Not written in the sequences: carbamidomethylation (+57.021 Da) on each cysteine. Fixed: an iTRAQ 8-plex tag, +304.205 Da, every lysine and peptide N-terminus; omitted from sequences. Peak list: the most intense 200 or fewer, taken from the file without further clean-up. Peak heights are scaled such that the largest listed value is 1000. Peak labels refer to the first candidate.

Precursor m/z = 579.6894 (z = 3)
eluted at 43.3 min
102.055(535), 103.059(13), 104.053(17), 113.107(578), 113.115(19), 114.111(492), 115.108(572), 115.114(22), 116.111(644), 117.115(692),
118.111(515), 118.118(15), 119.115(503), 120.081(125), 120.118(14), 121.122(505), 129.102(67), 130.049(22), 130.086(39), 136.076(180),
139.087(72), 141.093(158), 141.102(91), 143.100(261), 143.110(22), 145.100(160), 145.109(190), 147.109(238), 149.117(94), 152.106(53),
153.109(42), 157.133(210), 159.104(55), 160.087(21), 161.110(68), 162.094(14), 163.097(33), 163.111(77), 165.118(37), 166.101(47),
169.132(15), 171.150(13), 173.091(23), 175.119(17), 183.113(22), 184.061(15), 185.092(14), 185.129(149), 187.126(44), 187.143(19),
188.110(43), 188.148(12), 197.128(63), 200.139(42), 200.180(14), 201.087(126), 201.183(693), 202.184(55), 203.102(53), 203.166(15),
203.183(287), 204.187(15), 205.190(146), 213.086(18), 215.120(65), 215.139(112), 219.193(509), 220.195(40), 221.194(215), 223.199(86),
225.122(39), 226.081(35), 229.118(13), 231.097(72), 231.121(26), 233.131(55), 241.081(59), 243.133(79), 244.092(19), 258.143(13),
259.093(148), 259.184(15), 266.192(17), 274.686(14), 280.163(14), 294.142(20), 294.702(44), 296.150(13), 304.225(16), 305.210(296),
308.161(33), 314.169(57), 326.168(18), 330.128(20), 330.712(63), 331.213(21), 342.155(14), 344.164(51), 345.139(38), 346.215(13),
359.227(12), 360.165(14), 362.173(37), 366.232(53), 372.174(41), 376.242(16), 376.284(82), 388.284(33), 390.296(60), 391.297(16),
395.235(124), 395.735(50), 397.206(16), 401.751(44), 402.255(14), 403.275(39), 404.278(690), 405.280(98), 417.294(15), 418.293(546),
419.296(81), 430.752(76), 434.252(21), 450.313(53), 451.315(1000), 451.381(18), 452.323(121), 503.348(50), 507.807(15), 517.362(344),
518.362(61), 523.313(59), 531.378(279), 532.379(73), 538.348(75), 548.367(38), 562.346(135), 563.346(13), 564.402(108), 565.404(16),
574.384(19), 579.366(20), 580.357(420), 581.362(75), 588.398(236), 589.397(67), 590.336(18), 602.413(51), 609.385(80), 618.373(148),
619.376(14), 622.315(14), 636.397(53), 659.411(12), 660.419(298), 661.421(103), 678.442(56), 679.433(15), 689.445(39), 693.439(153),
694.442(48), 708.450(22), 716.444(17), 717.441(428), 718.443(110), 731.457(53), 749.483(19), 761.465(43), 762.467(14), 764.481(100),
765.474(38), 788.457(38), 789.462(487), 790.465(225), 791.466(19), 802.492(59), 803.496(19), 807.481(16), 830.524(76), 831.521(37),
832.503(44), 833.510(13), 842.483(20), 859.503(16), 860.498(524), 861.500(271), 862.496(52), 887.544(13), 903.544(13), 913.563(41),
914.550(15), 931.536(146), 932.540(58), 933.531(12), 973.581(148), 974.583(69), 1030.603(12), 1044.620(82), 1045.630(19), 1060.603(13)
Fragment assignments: 451.315 [y_1], 693.439 [y_3], 764.481 [y_4], 418.293 [b_1], 531.378 [b_2], 660.419 [b_3], 789.462 [b_4], 860.498 [b_5], 973.581 [b_6], 1044.620 [b_7], 562.346 [y_2-18], 1060.603 [y_7-17], 842.483 [b_5-18], 390.296 [a_1], 761.465 [a_4], 832.503 [a_5], 314.169 [EAL internal], 330.128 [EEA internal], 372.174 [IEE internal], 102.055 [E immonium], 305.210 [whole tag], 113.107 [reporter], 113.115 [reporter], 114.111 [reporter], 115.108 [reporter], 115.114 [reporter], 116.111 [reporter], 117.115 [reporter], 118.111 [reporter], 118.118 [reporter], 119.115 [reporter], 120.118 [reporter], 121.122 [reporter], 103.059 [E immonium iso1], 391.297 [a_1 iso1], 419.296 [b_1 iso1], 532.379 [b_2 iso1], 563.346 [y_2-18 iso1], 661.421 [b_3 iso1], 694.442 [y_3 iso1], 762.467 [a_4 iso1], 790.465 [b_4 iso1], 791.466 [b_4 iso2], 833.510 [a_5 iso1], 861.500 [b_5 iso1], 862.496 [b_5 iso2], 974.583 [b_6 iso1], 1045.630 [b_7 iso1]
Proposed peptide: LIEEALALEK [99%]
PTMs: only the fixed ones; Precursor mass error: -4.7 ppm; Bond coverage: 8 of 9; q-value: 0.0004; Source protein: 3-methyl-2-oxobutanoate hydroxymethyltransferase (panB, B0JGU8); Observed mass: 1736.046 Da; Stretches of unproven order: L8-E9

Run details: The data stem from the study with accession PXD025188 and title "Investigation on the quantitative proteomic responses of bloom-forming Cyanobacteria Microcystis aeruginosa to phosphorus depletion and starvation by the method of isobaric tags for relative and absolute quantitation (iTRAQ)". The material is from Microcystis aeruginosa. Digest: trypsin. Tandem mass spectra were obtained on Q Exactive HF by means of HCD fragmentation.